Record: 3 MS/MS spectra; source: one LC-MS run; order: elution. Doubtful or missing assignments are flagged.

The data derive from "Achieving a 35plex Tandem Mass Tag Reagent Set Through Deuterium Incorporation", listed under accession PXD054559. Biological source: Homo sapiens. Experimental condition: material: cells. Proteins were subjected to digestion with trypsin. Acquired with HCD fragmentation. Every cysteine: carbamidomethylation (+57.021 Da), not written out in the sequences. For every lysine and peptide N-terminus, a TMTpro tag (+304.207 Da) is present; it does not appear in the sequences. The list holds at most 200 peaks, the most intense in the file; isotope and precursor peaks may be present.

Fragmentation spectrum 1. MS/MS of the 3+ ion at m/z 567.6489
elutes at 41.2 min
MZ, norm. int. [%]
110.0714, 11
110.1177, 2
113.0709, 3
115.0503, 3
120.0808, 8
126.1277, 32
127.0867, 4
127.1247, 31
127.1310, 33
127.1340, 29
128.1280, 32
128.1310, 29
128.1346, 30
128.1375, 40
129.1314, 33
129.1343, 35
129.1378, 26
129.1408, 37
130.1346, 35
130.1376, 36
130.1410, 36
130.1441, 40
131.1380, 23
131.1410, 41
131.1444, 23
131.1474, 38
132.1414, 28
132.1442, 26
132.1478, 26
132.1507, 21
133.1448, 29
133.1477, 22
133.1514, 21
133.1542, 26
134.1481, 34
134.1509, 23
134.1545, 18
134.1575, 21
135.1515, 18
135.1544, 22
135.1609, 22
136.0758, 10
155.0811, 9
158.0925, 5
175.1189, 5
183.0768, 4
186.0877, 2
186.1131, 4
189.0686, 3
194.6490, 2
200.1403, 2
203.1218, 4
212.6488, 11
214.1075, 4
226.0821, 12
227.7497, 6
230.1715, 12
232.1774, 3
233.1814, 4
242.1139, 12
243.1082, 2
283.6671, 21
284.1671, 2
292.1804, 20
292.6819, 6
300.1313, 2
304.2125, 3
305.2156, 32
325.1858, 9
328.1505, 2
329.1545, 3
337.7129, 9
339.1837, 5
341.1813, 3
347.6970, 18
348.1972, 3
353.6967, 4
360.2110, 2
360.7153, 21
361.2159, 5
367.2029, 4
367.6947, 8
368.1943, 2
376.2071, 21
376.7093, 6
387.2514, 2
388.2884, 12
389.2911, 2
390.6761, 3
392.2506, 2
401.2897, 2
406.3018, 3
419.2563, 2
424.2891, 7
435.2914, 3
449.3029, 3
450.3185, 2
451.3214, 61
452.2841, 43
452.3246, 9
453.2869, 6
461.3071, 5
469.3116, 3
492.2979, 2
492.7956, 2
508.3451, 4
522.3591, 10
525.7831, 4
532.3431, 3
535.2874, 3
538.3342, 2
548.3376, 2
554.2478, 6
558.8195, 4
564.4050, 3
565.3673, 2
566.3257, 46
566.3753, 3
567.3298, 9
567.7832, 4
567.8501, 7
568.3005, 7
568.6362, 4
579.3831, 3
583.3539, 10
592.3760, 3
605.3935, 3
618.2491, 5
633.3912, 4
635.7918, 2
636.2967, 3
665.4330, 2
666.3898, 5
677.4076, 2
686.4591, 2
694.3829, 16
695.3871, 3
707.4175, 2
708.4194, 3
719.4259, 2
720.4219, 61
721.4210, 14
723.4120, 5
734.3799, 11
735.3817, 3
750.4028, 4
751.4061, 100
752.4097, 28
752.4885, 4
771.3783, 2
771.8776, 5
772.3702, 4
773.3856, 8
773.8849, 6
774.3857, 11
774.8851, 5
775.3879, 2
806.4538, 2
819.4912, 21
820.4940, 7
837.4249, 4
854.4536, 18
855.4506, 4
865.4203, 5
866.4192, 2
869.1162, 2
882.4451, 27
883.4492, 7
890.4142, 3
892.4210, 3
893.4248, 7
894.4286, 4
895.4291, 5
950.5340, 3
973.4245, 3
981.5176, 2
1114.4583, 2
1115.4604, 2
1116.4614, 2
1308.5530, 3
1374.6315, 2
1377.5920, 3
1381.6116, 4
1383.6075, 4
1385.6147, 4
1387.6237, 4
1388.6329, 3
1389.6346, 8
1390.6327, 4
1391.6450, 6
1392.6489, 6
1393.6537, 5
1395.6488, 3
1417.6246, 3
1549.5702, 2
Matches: {"FNQGMVDT(-18.01)AK": "fair, 70%", "FNQGMVD(-18.01)TAK": "speculative, 20%"}
Positional isomers that this scan does not fully resolve.
Observed mass: 1699.925 Da
Fragment matches (first sequence): 120.0808 (immonium F), 126.1277 (reporter ion), 127.0867 (internal-T(-18.01)A-28), 127.1247 (reporter ion), 127.1310 (reporter ion), 127.1340 (reporter ion), 128.1280 (reporter ion), 128.1310 (reporter ion), 128.1346 (reporter ion), 128.1375 (reporter ion), 129.1314 (reporter ion), 129.1343 (reporter ion), 129.1378 (reporter ion), 129.1408 (reporter ion), 130.1346 (reporter ion), 130.1376 (reporter ion), 130.1410 (reporter ion), 130.1441 (reporter ion), 131.1380 (reporter ion), 131.1410 (reporter ion), 131.1444 (reporter ion), 131.1474 (reporter ion), 132.1414 (reporter ion), 132.1442 (reporter ion), 132.1478 (reporter ion), 132.1507 (reporter ion), 133.1448 (reporter ion), 133.1477 (reporter ion), 133.1514 (reporter ion), 133.1542 (reporter ion), 134.1481 (reporter ion), 134.1509 (reporter ion), 134.1545 (reporter ion), 134.1575 (reporter ion), 135.1515 (reporter ion), 135.1544 (reporter ion), 135.1609 (reporter ion), 155.0811 (internal-T(-18.01)A), 158.0925 (internal-QG-28), 186.0877 (internal-QG), 189.0686 (internal-GM), 243.1082 (internal-NQ), 300.1313 (internal-NQG), 305.2156 (intact tag), 360.7153 (y4^2), 361.2159 (y4^2 isotope), 424.2891 (a1), 451.3214 (y1), 452.2841 (b1), 452.3246 (y1 isotope), 453.2869 (b1 isotope), 522.3591 (y2), 538.3342 (a2), 605.3935 (y3), 666.3898 (a3), 694.3829 (b3), 695.3871 (b3 isotope), 720.4219 (y4), 721.4210 (y4 isotope), 723.4120 (a4), 734.3799 (b4-17), 735.3817 (b4-17 isotope), 751.4061 (b4), 752.4097 (b4 isotope), 819.4912 (y5), 820.4940 (y5 isotope), 854.4536 (a5), 855.4506 (a5 isotope), 865.4203 (b5-17), 866.4192 (b5-17 isotope), 882.4451 (b5), 883.4492 (b5 isotope), 950.5340 (y6), 981.5176 (b6)

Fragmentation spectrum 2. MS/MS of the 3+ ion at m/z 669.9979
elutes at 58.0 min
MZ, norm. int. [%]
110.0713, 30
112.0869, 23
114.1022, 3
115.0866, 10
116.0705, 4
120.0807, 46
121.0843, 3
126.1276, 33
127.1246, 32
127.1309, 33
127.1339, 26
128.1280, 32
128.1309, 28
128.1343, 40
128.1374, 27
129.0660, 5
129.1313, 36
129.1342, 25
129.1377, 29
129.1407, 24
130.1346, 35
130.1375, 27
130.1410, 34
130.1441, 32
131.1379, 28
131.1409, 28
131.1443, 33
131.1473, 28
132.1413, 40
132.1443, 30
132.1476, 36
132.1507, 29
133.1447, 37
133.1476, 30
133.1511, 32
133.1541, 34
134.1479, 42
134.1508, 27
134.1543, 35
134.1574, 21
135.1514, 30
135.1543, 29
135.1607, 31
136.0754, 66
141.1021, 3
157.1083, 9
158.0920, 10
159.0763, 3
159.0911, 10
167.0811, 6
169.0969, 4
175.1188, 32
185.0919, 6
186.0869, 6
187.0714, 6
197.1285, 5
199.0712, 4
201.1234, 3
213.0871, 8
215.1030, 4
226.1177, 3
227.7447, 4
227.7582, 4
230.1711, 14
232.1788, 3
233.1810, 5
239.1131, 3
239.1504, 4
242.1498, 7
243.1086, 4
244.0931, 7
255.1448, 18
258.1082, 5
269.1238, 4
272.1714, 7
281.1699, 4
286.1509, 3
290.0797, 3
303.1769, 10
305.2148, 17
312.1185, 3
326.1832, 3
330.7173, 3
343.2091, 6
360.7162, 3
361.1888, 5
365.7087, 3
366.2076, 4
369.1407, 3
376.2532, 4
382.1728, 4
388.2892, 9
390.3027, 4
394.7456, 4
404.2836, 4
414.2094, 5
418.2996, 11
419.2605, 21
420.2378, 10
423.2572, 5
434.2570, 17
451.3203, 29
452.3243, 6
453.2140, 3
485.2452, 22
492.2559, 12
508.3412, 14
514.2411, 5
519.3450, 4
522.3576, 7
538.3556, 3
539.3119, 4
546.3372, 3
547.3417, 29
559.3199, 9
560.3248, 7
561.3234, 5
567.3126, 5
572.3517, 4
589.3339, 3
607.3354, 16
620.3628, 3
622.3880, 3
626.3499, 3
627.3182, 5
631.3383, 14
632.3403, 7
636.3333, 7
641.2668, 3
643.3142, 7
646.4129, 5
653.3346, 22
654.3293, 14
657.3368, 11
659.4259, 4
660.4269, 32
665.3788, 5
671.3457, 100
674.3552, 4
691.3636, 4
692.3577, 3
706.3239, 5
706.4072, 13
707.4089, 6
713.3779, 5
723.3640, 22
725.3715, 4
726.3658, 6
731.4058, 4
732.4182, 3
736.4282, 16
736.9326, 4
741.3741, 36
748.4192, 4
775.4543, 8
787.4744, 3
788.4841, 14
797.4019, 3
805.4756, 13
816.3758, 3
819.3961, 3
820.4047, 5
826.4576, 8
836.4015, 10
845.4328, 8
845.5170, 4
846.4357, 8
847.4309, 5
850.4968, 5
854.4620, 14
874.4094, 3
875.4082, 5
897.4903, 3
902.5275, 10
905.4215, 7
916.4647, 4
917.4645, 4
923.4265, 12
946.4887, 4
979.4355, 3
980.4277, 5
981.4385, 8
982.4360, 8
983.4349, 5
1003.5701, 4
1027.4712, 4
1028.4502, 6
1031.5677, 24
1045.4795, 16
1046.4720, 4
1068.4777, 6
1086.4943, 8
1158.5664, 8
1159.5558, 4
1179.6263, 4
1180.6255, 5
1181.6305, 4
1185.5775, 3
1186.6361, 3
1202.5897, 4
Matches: {"IELQACNQDTPEER at M+1": "tentative, 45%"}
Observed mass: 2006.972 Da (M+1 peak)
Fragment matches: 112.0869 (immonium R-17), 126.1276 (reporter ion), 127.1246 (reporter ion), 127.1309 (reporter ion), 127.1339 (reporter ion), 128.1280 (reporter ion), 128.1309 (reporter ion), 128.1343 (reporter ion), 128.1374 (reporter ion), 129.1313 (reporter ion), 129.1342 (reporter ion), 129.1377 (reporter ion), 129.1407 (reporter ion), 130.1346 (reporter ion), 130.1375 (reporter ion), 130.1410 (reporter ion), 130.1441 (reporter ion), 131.1379 (reporter ion), 131.1409 (reporter ion), 131.1443 (reporter ion), 131.1473 (reporter ion), 132.1413 (reporter ion), 132.1443 (reporter ion), 132.1476 (reporter ion), 132.1507 (reporter ion), 133.1447 (reporter ion), 133.1476 (reporter ion), 133.1511 (reporter ion), 133.1541 (reporter ion), 134.1479 (reporter ion), 134.1508 (reporter ion), 134.1543 (reporter ion), 134.1574 (reporter ion), 135.1514 (reporter ion), 135.1543 (reporter ion), 135.1607 (reporter ion), 157.1083 (y1-18), 158.0920 (y1-17), 175.1188 (y1), 286.1509 (y2-18), 305.2148 (intact tag), 390.3027 (a1), 418.2996 (b1), 519.3450 (a2), 547.3417 (b2), 660.4269 (b3), 788.4841 (b4)

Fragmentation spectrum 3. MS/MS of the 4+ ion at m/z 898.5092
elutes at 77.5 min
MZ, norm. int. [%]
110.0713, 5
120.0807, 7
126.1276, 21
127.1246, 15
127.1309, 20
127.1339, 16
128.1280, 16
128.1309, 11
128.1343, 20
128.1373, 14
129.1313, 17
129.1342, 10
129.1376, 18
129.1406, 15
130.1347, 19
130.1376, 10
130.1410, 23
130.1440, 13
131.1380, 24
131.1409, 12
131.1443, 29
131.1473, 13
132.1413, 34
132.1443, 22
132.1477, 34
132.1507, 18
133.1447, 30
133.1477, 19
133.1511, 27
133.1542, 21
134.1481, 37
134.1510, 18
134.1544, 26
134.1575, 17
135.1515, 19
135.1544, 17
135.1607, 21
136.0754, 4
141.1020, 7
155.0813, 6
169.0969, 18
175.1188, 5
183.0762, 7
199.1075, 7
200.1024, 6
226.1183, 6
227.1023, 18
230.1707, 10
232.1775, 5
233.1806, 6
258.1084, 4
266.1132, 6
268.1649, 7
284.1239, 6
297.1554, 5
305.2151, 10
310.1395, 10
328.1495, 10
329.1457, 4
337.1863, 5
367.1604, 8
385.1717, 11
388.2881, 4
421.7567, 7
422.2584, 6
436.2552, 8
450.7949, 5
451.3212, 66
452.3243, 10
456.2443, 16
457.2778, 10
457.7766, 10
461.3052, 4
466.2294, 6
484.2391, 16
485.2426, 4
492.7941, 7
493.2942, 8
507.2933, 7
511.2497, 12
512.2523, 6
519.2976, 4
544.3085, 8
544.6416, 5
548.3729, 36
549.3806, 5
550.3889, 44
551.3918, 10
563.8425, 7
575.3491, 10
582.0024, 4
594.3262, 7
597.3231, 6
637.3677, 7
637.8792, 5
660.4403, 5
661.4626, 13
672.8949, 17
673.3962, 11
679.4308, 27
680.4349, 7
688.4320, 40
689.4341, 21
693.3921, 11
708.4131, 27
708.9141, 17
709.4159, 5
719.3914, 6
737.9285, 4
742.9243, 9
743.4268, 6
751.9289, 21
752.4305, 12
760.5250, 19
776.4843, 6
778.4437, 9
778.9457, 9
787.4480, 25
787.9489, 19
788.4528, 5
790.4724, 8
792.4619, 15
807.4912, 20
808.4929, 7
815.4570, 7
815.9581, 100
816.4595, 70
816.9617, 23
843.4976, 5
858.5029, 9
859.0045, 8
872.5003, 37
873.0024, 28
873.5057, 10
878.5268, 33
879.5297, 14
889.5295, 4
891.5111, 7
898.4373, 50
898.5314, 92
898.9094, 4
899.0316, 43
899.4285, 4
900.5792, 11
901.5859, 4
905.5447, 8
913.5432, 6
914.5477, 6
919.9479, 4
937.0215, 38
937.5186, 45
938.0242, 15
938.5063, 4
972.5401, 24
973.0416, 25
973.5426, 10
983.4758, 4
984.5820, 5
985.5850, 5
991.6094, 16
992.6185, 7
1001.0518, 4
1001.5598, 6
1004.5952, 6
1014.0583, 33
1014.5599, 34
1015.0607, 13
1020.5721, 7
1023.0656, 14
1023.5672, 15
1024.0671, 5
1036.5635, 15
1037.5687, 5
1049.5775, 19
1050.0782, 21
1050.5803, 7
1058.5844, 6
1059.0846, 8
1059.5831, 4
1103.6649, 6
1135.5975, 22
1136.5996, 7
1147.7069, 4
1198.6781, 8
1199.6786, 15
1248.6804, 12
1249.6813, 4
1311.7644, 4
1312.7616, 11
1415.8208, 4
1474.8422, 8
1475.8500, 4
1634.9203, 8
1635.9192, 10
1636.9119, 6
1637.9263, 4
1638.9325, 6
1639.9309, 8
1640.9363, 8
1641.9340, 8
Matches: {"YKPEFAASAGIEATAPETGVIAQEVK at M+1": "firm, 99%"}
PTMs: only the fixed ones; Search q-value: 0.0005; Observed mass: 3590.008 Da (M+1 peak)
Fragment matches: 120.0807 (immonium F), 126.1276 (reporter ion), 127.1246 (reporter ion), 127.1309 (reporter ion), 127.1339 (reporter ion), 128.1280 (reporter ion), 128.1309 (reporter ion), 128.1343 (reporter ion), 128.1373 (reporter ion), 129.1313 (reporter ion), 129.1342 (reporter ion), 129.1376 (reporter ion), 129.1406 (reporter ion), 130.1347 (reporter ion), 130.1376 (reporter ion), 130.1410 (reporter ion), 130.1440 (reporter ion), 131.1380 (reporter ion), 131.1409 (reporter ion), 131.1443 (reporter ion), 131.1473 (reporter ion), 132.1413 (reporter ion), 132.1443 (reporter ion), 132.1477 (reporter ion), 132.1507 (reporter ion), 133.1447 (reporter ion), 133.1477 (reporter ion), 133.1511 (reporter ion), 133.1542 (reporter ion), 134.1481 (reporter ion), 134.1510 (reporter ion), 134.1544 (reporter ion), 134.1575 (reporter ion), 135.1515 (reporter ion), 135.1544 (reporter ion), 135.1607 (reporter ion), 136.0754 (immonium Y), 141.1020 (internal-AP-28), 169.0969 (internal-AP), 199.1075 (internal-PE-28), 200.1024 (internal-AQ), 227.1023 (internal-PE), 258.1084 (internal-QE), 305.2151 (intact tag), 310.1395 (internal-PET-18), 328.1495 (internal-PET), 329.1457 (internal-AQE), 385.1717 (internal-PETG), 450.7949 (b2^2), 451.3212 (y1), 452.3243 (y1 isotope), 484.2391 (internal-PETGV), 485.2426 (internal-PETGV isotope), 550.3889 (y2), 551.3918 (y2 isotope), 563.8425 (b4^2), 597.3231 (internal-PETGVI), 672.8949 (b6^2), 673.3962 (b6^2 isotope), 679.4308 (y3), 680.4349 (y3 isotope), 708.4131 (b7^2), 708.9141 (b7^2 isotope), 709.4159 (b7^2 2nd isotope), 737.9285 (y11^2), 742.9243 (b8-18^2), 743.4268 (b8-18^2 isotope), 751.9289 (b8^2), 752.4305 (b8^2 isotope), 778.4437 (b9-18^2), 778.9457 (b9-18^2 isotope), 787.4480 (b9^2), 787.9489 (b9^2 isotope), 788.4528 (b9^2 2nd isotope), 807.4912 (y4), 808.4929 (y4 isotope), 815.4570 (y13-17^2), 815.9581 (b10^2), 816.4595 (b10^2 isotope), 816.9617 (b10^2 2nd isotope), 872.5003 (b11^2), 873.0024 (b11^2 isotope), 873.5057 (b11^2 2nd isotope), 878.5268 (y5), 879.5297 (y5 isotope), 900.5792 (b2), 901.5859 (b2 isotope), 937.0215 (b12^2), 937.5186 (b12^2 isotope), 938.0242 (b12^2 2nd isotope), 972.5401 (b13^2), 973.0416 (b13^2 isotope), 973.5426 (b13^2 2nd isotope), 991.6094 (y6), 992.6185 (y6 isotope), 1014.0583 (b14-18^2), 1014.5599 (b14-18^2 isotope), 1015.0607 (b14-18^2 2nd isotope), 1023.0656 (b14^2), 1023.5672 (b14^2 isotope), 1024.0671 (b14^2 2nd isotope), 1049.5775 (b15-18^2), 1050.0782 (b15-18^2 isotope), 1050.5803 (b15-18^2 2nd isotope), 1058.5844 (b15^2), 1059.0846 (b15^2 isotope), 1059.5831 (b15^2 2nd isotope), 1147.7069 (y8), 1415.8208 (b7), 1474.8422 (y11), 1475.8500 (y11 isotope)